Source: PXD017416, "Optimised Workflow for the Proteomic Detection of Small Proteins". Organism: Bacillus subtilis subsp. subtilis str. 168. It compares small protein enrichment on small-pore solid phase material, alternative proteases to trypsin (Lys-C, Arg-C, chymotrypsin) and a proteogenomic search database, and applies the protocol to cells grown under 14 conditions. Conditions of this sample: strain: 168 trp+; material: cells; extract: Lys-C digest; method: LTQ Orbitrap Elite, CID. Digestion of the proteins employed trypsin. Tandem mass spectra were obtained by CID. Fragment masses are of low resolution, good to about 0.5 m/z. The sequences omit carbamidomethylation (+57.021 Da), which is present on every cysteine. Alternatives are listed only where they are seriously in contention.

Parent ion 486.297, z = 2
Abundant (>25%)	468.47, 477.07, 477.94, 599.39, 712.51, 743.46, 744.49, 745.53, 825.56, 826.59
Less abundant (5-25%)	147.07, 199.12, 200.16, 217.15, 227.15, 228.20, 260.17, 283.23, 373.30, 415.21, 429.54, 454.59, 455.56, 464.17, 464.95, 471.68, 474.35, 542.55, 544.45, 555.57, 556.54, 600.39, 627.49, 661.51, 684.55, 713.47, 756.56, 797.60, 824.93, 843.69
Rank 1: REIAEILK (confidence 60%)
Assignments:
477.07: parent-H2O++
825.56: b7
712.51: b6
599.39: b5
826.59: b7 iso1
713.47: b6 iso1
260.17: y2
373.30: y3
600.39: b5 iso1
797.60: a7 or y7-H2O
684.55: a6
147.07: y1